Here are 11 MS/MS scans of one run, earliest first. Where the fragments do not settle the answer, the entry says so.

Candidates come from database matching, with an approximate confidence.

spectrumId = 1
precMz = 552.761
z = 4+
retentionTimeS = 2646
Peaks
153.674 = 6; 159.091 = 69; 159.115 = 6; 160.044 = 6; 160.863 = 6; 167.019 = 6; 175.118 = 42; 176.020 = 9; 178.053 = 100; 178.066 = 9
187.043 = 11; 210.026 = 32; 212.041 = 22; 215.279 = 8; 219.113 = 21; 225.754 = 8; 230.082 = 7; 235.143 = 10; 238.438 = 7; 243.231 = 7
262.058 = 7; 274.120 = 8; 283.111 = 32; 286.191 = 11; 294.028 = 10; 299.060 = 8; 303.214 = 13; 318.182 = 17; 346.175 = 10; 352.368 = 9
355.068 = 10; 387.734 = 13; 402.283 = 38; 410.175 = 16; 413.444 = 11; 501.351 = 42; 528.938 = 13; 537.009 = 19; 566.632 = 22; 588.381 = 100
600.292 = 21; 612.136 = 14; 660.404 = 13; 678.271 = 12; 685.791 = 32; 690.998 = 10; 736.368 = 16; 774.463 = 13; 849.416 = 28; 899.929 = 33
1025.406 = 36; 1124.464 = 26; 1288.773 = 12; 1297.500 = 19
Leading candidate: M[Oxidation]YVTMDRYENDWSVVKR
Confidence in the match: confident
Calculated monoisotopic mass: 2207.0140 Da | Matched intensity: 45% | Residues whose order the peaks leave open: M1-V3, M5-D11
Ions assigned: y1 (175.12), y2 (303.21), y3 (402.28), y4 (501.35), y5 (588.38), y6 (774.46), y6²⁺ (387.73), y13²⁺ (849.42), y14²⁺ (899.93), y14³⁺ (600.29), b3 (410.18), y2-NH3 (286.19), b3-CH4SO (346.18), a2 (283.11), internal WS (274.12), W immonium (159.09)

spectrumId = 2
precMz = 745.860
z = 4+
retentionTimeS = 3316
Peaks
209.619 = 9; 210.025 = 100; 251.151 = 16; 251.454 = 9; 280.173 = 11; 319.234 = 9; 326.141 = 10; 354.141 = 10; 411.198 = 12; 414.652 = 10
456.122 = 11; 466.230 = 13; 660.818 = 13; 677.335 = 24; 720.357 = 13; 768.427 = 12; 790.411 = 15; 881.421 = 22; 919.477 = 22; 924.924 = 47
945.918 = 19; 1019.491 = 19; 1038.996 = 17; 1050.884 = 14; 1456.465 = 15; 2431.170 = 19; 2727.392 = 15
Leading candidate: HLPQSNLNDISDVSDEYRTAMKDFGK
Confidence in the match: probable
Calculated monoisotopic mass: 2979.4032 Da | Matched intensity: 34% | Residues whose order the peaks leave open: H1-L2, P3-N6, D12-K22, D23-K26
Ions assigned: y4 (466.23), y15²⁺ (881.42), y16²⁺ (924.92), y18²⁺ (1039.00), b2 (251.15), b6 (677.34), b7 (790.41), b9 (1019.49)

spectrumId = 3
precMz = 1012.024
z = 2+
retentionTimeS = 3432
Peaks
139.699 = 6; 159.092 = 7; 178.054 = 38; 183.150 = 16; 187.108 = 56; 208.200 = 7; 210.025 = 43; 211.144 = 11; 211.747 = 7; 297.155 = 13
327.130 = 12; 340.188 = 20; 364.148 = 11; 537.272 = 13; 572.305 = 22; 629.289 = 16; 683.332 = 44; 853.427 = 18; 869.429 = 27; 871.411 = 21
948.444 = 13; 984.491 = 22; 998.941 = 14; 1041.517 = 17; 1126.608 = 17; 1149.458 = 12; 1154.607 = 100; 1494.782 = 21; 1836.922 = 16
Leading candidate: KAEAGGDELLGLPLESQQPA
Confidence in the match: probable
Calculated monoisotopic mass: 2022.0269 Da | Matched intensity: 62% | Residues whose order the peaks leave open: K1-D7, E8-L9, P13-Q18, P19-A20
Ions assigned: y2 (187.11), y8 (869.43), b7 (629.29), b9 (871.41), b10 (984.49), b11 (1041.52), b12 (1154.61), b18 (1836.92), y3-H2O (297.16), a12 (1126.61), internal LP-CO (183.15), internal LP (211.14), internal PLE (340.19), internal PLESQQ (683.33)

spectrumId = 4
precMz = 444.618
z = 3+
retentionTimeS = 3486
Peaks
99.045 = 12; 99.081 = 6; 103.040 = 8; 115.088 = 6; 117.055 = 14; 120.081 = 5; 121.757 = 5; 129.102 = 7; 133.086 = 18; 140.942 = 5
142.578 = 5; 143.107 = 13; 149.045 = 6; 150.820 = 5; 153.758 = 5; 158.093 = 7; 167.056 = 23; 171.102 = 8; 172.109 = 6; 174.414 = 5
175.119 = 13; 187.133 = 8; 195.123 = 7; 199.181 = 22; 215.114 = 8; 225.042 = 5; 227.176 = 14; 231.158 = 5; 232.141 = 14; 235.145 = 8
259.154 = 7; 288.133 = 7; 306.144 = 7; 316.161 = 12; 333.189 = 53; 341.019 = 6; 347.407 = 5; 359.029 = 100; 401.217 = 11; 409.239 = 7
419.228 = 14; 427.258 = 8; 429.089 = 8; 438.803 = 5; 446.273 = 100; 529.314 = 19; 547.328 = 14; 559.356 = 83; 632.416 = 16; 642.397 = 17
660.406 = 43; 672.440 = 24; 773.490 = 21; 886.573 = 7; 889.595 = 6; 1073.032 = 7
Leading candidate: KLGFTIILLTGR
Confidence in the match: confident
Calculated monoisotopic mass: 1330.8337 Da | Matched intensity: 59% | Residues whose order the peaks leave open: K1-F4
Ions assigned: y1 (175.12), y2 (232.14), y3 (333.19), y5 (559.36), y6 (672.44), b4 (446.27), b5 (547.33), b6 (660.41), b7 (773.49), b8 (886.57), y1-NH3 (158.09), y2-NH3 (215.11), y3-NH3 (316.16), b5-H2O (529.31), b6-H2O (642.40), a6 (632.42), internal II-CO (199.18), internal II (227.18), internal GFT-H2O (288.13), internal GFT (306.14), internal LGFT (419.23), F immonium (120.08)

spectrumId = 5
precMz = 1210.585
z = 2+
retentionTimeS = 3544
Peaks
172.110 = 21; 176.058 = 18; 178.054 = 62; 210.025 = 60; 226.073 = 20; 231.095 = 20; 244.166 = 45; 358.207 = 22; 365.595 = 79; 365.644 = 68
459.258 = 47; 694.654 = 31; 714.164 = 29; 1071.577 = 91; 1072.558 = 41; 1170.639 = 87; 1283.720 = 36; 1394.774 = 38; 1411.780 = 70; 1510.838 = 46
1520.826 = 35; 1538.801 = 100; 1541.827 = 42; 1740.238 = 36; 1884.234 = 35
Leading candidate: MTTEC[Carbamidomethyl]GTEVQIVGDDLLVTNPK
Confidence in the match: probable
Calculated monoisotopic mass: 2419.1611 Da | Matched intensity: 41% | Residues whose order the peaks leave open: M1-E8, G13-V18, P21-K22
Ions assigned: y2 (244.17), y3 (358.21), y4 (459.26), y10 (1071.58), y11 (1170.64), y12 (1283.72), y13 (1411.78), y14 (1510.84), y13-NH3 (1394.77)

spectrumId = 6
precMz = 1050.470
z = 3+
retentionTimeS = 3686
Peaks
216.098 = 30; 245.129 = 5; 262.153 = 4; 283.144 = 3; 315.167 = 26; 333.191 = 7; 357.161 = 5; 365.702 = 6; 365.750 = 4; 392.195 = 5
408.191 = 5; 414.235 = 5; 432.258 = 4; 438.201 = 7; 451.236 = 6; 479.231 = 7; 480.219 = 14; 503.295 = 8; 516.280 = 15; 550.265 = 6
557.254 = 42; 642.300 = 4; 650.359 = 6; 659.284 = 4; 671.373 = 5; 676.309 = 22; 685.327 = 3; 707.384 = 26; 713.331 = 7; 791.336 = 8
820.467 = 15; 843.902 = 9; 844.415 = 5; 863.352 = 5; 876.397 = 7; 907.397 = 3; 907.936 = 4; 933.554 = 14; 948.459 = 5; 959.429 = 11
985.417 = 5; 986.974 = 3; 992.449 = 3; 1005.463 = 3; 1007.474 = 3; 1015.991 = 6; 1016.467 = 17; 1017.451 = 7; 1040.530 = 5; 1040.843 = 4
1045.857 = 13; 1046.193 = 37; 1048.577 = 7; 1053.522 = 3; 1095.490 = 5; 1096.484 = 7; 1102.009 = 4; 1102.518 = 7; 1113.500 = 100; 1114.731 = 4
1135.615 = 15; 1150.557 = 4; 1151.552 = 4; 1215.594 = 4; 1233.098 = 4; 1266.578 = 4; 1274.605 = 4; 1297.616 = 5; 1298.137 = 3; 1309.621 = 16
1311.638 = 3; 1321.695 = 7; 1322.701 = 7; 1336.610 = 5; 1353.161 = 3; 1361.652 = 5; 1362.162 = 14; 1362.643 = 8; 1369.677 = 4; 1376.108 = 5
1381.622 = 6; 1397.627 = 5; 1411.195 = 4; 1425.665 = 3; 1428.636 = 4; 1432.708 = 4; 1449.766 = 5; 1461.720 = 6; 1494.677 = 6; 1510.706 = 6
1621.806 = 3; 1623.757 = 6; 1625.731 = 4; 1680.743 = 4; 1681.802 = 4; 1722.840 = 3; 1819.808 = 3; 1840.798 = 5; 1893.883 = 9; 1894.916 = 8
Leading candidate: APFYAYYKDFDIEGC[Carbamidomethyl]PVPGPADC[Carbamidomethyl]PANSK
Confidence in the match: confident
Calculated monoisotopic mass: 3148.3947 Da | Matched intensity: 38% | Residues whose order the peaks leave open: A1-Y4, K8-F10, P16-V17, P18-G19, P20-A21, P24-K28
Ions assigned: y5 (516.28), y6 (676.31), y7 (791.34), y9 (959.43), y9²⁺ (480.22), y11 (1113.50), y11²⁺ (557.25), y13 (1309.62), b4 (479.23), b5 (550.27), b6 (713.33), b7 (876.40), b10 (1266.58), b11 (1381.62), b12 (1494.68), b13 (1623.76), b14 (1680.74), b15 (1840.80), y6-NH3 (659.28), y11-H2O (1095.49), y11-NH3 (1096.48), a4 (451.24), internal C[Carbamidomethyl]PV (357.16), internal PFY (408.19), internal PGPAD (438.20)

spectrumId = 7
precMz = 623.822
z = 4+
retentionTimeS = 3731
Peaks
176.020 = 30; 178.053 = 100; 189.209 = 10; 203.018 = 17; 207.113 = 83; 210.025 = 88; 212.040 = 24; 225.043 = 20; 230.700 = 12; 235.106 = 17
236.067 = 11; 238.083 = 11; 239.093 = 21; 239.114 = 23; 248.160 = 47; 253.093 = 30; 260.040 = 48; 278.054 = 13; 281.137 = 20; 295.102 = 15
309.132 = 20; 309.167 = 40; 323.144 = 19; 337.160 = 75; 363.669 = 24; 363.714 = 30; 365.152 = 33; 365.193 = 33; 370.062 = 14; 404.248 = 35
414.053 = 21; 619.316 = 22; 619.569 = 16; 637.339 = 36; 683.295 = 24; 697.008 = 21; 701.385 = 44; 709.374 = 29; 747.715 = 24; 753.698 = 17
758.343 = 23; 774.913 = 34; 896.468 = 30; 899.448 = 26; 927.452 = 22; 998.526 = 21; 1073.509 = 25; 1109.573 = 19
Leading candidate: SFDHTLGWFKELNREIDGVTK
Confidence in the match: probable
Calculated monoisotopic mass: 2491.2496 Da | Matched intensity: 31% | Residues whose order the peaks leave open: S1-F2, D3-L6, E11-D17, T20-K21
Ions assigned: y2 (248.16), y4 (404.25), y11²⁺ (637.34), y12²⁺ (701.39), y13²⁺ (774.91), y15²⁺ (896.47), b2 (235.11), b7 (758.34), b17³⁺ (697.01), b18²⁺ (1073.51), a2 (207.11), p-H2O⁴⁺ (619.32), p-H2O⁴⁺ iso1 (619.57)

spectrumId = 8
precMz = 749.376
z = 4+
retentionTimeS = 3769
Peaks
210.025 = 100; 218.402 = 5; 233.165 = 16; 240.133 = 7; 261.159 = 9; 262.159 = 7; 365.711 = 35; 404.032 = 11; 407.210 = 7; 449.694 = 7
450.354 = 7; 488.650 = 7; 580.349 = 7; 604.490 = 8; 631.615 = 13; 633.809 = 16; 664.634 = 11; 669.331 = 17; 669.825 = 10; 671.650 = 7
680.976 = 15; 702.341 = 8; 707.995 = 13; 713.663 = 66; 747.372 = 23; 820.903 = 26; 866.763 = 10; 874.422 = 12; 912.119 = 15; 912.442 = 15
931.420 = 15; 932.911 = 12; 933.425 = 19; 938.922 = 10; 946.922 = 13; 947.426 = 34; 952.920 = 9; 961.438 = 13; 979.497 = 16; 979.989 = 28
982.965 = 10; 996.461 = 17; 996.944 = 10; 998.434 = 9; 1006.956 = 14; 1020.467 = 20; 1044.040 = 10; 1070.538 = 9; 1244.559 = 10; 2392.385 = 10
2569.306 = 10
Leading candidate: LFNSGNFEKGFIFGVASSAYQVEGGRGR
Confidence in the match: possible
Ions assigned: y12²⁺ (633.81), y13²⁺ (669.33), y15²⁺ (747.37), y16²⁺ (820.90), y19²⁺ (979.50), y26³⁺ (912.12), b2 (261.16), b9-NH3 (1020.47), a2 (233.17)

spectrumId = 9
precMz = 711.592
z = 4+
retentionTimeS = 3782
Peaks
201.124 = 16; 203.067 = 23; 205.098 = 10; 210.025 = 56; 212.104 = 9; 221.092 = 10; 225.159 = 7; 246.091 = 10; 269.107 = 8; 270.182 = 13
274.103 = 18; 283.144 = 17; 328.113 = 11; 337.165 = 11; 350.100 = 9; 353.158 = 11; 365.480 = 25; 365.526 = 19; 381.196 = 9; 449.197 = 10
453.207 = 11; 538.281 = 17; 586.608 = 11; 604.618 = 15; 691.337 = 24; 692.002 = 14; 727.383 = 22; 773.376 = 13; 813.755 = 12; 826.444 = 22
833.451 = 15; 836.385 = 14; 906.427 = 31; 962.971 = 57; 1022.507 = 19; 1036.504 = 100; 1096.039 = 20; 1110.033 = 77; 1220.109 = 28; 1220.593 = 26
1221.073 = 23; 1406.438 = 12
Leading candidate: GLVMHGGKAPTNDRFDDLFFYGIDSA
Confidence in the match: possible
Ions assigned: b3 (270.18), b5 (538.28), b17²⁺ (906.43), b17³⁺ (604.62), b18²⁺ (962.97), b19²⁺ (1036.50), b19³⁺ (691.34), b20²⁺ (1110.03), y3-H2O (274.10), b9-H2O (833.45), internal DS (203.07), internal YG (221.09), internal MH (269.11)

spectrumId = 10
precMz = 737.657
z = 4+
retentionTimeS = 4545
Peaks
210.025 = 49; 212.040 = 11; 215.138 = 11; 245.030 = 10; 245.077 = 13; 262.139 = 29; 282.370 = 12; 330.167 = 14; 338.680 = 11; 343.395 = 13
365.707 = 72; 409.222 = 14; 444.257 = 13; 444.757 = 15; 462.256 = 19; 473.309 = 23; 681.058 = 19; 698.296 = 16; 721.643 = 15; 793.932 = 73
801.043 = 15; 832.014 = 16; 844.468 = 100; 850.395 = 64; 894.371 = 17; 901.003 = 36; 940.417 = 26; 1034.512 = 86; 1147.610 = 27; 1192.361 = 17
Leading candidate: KSQYLDDIAILTGATVIREEVGLSLDK
Confidence in the match: probable
Calculated monoisotopic mass: 2946.5914 Da | Matched intensity: 52% | Residues whose order the peaks leave open: K1-D7, I8-A9, G13-L23, S24-L25, D26-K27
Ions assigned: y2 (262.14), y4 (462.26), y15²⁺ (793.93), y16²⁺ (844.47), y17²⁺ (901.00), b7 (850.40), b9 (1034.51), b10 (1147.61), internal LT (215.14)

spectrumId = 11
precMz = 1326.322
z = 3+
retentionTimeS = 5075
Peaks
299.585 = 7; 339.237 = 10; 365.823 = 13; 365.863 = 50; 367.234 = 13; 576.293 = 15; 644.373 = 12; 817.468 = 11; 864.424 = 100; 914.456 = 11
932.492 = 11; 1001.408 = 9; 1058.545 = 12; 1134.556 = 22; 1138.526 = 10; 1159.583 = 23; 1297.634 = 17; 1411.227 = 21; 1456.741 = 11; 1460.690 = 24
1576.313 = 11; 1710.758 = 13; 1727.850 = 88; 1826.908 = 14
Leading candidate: TIDNFFNETEQLAFNPGLVVPGIYYSDDKLLQC[Carbamidomethyl]R
Confidence in the match: possible
Ions assigned: y4 (576.29), y6 (817.47), y7 (932.49), y9 (1134.56), y10 (1297.63), y11 (1460.69), y14 (1727.85), y14²⁺ (864.42), y15 (1826.91), internal PGLV (367.23)

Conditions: The sample originates from Arabidopsis thaliana. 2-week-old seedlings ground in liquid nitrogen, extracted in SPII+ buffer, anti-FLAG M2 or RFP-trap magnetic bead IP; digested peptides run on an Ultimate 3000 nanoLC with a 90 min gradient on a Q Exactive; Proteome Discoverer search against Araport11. The sample: strain: Col-0; material: seedlings; time: 2 weeks old. Enzymatic digestion was performed using trypsin. The instrument in this experiment was Q Exactive; ions were fragmented by HCD.